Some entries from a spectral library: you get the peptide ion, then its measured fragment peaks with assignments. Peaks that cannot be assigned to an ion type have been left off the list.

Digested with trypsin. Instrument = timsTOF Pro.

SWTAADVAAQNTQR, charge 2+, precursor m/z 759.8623
274.113 123 b2
375.163 102 b3
446.203 138 b4
499.218 113 b5-H2O
518.265 170 y4
614.248 128 b6-H2O
632.258 348 b6
646.318 520 y5
713.326 106 b7-H2O
717.361 397 y6
731.337 153 b7
771.364 92 y7-NH3
788.393 999 y7
887.456 214 y8
1002.491 314 y9
1073.526 220 y10
1074.529 268 y10 isotope
1144.548 166 y11
Reliability: high